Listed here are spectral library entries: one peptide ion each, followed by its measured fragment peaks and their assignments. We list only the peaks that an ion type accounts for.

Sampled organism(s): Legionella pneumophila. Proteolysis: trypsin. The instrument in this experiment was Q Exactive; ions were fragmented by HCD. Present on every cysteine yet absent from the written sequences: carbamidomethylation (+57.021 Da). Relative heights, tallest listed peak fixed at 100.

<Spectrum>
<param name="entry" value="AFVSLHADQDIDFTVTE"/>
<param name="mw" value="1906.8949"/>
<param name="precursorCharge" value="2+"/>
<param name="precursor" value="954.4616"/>
<peakList>
<Peak m_z="101.071" I="11" label="immonium Q"/>
<Peak m_z="110.072" I="8" label="immonium H"/>
<Peak m_z="120.081" I="100" label="immonium F"/>
<Peak m_z="148.061" I="26" label="y1"/>
<Peak m_z="173.129" I="19" label="int(SL-CO)"/>
<Peak m_z="183.113" I="8" label="int(SL-H2O)"/>
<Peak m_z="191.118" I="19" label="a2"/>
<Peak m_z="201.124" I="35" label="int(SL)"/>
<Peak m_z="219.113" I="28" label="b2"/>
<Peak m_z="229.119" I="17" label="int(DI)"/>
<Peak m_z="231.098" I="7" label="y2-H2O"/>
<Peak m_z="244.093" I="12" label="int(DQ)"/>
<Peak m_z="249.108" I="100" label="y2"/>
<Peak m_z="302.171" I="5" label="int(TVT)"/>
<Peak m_z="318.181" I="14" label="b3"/>
<Peak m_z="330.166" I="13" label="y3-H2O"/>
<Peak m_z="346.140" I="50" label="int(DFT-H2O)"/>
<Peak m_z="364.150" I="6" label="int(DFT)"/>
<Peak m_z="449.224" I="5" label="y4"/>
<Peak m_z="655.356" I="6" label="b6"/>
<Peak m_z="656.815" I="6" label="b12^2"/>
<Peak m_z="841.419" I="16" label="b8"/>
<Peak m_z="969.480" I="7" label="b9"/>
<Peak m_z="1084.508" I="45" label="b10"/>
<Peak m_z="1169.592" I="5" label="a11"/>
<Peak m_z="1197.592" I="47" label="b11"/>
<Peak m_z="1312.619" I="49" label="b12"/>
<Peak m_z="1459.684" I="13" label="b13"/>
<Peak m_z="1460.692" I="13" label="b13 isotope"/>
<Peak m_z="1542.722" I="21" label="b14-H2O"/>
</peakList>
</Spectrum>
Confidence: 0.90

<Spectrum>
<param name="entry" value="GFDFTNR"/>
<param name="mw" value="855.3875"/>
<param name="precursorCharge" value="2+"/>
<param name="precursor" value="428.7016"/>
<peakList>
<Peak m_z="112.087" I="1" label="immonium R-NH3"/>
<Peak m_z="120.081" I="55" label="immonium F"/>
<Peak m_z="158.092" I="2" label="y1-NH3"/>
<Peak m_z="175.119" I="9" label="y1"/>
<Peak m_z="177.102" I="100" label="a2"/>
<Peak m_z="205.097" I="21" label="b2"/>
<Peak m_z="216.098" I="1" label="int(TN)"/>
<Peak m_z="235.107" I="6" label="int(FD-CO)"/>
<Peak m_z="263.102" I="5" label="int(FD)"/>
<Peak m_z="272.135" I="4" label="y2-NH3"/>
<Peak m_z="289.162" I="4" label="y2"/>
<Peak m_z="320.124" I="8" label="b3"/>
<Peak m_z="373.183" I="3" label="y3-NH3"/>
<Peak m_z="390.209" I="19" label="y3"/>
<Peak m_z="419.696" I="1" label="prec-H2O^2"/>
<Peak m_z="519.268" I="3" label="y4-H2O"/>
<Peak m_z="520.251" I="2" label="y4-NH3"/>
<Peak m_z="537.278" I="37" label="y4"/>
<Peak m_z="634.294" I="6" label="y5-H2O"/>
<Peak m_z="635.277" I="4" label="y5-NH3"/>
<Peak m_z="652.305" I="68" label="y5"/>
</peakList>
</Spectrum>
Confidence: 0.99